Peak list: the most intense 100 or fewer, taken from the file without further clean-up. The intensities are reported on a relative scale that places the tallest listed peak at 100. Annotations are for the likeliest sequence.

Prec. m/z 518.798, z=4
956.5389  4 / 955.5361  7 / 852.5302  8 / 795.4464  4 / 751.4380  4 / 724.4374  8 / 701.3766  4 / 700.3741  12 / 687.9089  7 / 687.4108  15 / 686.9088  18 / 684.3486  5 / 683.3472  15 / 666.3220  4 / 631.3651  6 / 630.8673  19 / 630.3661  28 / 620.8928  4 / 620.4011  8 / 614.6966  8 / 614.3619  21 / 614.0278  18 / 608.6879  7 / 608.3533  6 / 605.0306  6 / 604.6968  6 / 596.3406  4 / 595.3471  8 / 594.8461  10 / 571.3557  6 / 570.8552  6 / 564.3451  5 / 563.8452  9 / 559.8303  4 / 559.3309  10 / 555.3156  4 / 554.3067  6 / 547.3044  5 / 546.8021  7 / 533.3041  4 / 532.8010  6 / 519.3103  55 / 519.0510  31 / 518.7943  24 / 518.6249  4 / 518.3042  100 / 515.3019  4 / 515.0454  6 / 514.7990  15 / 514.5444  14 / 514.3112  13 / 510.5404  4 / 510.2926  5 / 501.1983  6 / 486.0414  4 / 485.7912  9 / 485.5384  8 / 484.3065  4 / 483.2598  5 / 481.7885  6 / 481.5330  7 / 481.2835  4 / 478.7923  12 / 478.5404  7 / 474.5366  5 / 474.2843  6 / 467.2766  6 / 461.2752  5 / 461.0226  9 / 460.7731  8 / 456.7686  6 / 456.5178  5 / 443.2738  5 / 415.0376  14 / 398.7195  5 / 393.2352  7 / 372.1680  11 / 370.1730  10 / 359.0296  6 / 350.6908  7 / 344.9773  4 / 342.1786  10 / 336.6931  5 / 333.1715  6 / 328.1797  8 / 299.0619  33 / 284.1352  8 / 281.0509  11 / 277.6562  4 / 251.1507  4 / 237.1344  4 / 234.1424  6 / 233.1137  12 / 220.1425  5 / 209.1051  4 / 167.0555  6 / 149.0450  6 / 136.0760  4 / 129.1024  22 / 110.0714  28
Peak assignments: 110.0714 is H immonium | 209.1051 is int(AH) | 233.1137 is y2+ | 234.1424 is b4-NH3++ | 237.1344 is int(HV) | 251.1507 is int(LH) | 277.6562 is b5-NH3++ | 342.1786 is b6-NH3++ | 350.6908 is b6++ | 370.1730 is y3+ | 398.7195 is b7-NH3++ | 467.2766 is b4-NH3+ | 481.7885 is y8-H2O++ | 483.2598 is y4+ | 484.3065 is b4+ | 514.5444 is precursor-NH3++++ | 514.7990 is precursor-NH3++++ isotope | 515.0454 is precursor-NH3++++ 2nd isotope | 546.8021 is b10++ | 547.3044 is b10++ isotope | 554.3067 is b5-NH3+ | 559.3309 is y9++ | 559.8303 is y9++ isotope | 594.8461 is y10++ | 595.3471 is y10++ isotope | 596.3406 is y5+ | 614.0278 is b16+++ | 614.3619 is b16+++ isotope | 614.6966 is b16+++ 2nd isotope | 630.3661 is y11++ | 630.8673 is y11++ isotope | 631.3651 is y11++ 2nd isotope | 683.3472 is b6-NH3+ | 684.3486 is b6-NH3+ isotope | 686.9088 is y12++ | 687.4108 is y12++ isotope | 687.9089 is y12++ 2nd isotope | 700.3741 is b6+ | 701.3766 is b6+ isotope | 724.4374 is y6+ | 751.4380 is y13++ | 795.4464 is b7-H2O+ | 852.5302 is y7+ | 955.5361 is b9+ | 956.5389 is b9+ isotope
Best match: KRAQSELAAHQKKILHVD
ID confidence: 99%
Calculated mass: 2071.1651 Da; Cleavages seen: 13 of 17

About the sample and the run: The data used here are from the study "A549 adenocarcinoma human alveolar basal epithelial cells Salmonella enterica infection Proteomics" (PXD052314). Organisms in this study: Escherichia coli and Homo sapiens. The sample: strain: A549; material: cells. Which protease was used? None; the peptides were measured undigested. Instrument: Orbitrap Exploris 480 (fragmentation by HCD).